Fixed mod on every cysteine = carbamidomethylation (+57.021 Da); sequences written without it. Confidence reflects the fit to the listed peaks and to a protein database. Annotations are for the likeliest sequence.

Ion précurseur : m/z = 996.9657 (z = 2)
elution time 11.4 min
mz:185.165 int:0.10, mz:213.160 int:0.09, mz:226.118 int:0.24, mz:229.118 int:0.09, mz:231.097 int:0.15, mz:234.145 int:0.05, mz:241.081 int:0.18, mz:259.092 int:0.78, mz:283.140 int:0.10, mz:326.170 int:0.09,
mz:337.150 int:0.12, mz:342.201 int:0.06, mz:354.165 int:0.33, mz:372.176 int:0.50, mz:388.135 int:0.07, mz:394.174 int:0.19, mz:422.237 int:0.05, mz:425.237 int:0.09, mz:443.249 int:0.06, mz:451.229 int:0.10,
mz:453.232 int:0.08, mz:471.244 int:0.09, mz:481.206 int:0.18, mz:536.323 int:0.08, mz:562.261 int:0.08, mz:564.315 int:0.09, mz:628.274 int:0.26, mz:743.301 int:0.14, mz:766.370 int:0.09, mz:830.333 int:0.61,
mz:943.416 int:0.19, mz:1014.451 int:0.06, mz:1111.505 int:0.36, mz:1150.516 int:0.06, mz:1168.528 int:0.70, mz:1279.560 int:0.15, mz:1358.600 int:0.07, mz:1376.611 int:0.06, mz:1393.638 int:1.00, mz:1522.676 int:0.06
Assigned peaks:
m/z 234.145: y2
m/z 394.174: y3
m/z 481.206: y4
m/z 628.274: y5
m/z 743.301: y6
m/z 830.333: y7
m/z 943.416: y8
m/z 1014.451: y9
m/z 1111.505: y10
m/z 1168.528: y11
m/z 1393.638: y13
m/z 1522.676: y14
m/z 259.092: b2
m/z 372.176: b3
m/z 471.244: b4
m/z 1150.516: y11-H2O
m/z 1279.560: y12-NH3
m/z 1376.611: y13-NH3
m/z 241.081: b2-H2O
m/z 354.165: b3-H2O
m/z 453.232: b4-H2O
m/z 231.097: a2
m/z 443.249: a4
m/z 185.165: internal LV-CO
m/z 213.160: internal LV
m/z 226.118: internal PQ
m/z 229.118: internal VE
m/z 283.140: internal PQG
m/z 326.170: internal VEP
m/z 342.201: internal ELV
m/z 451.229: internal PQGPA
m/z 564.315: internal PQGPAI
Proposed sequence: EELVEPQGPAISDFSCSK - 0.99
Formula: C85H133N21O32S; Precursor mass error: +1.1 ppm; Matched intensity: 92%; Cleavages seen: 14 of 17; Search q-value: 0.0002

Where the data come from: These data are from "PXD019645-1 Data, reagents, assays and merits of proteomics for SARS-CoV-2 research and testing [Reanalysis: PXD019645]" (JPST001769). The protease used was trypsin. Run on Orbitrap Fusion Lumos.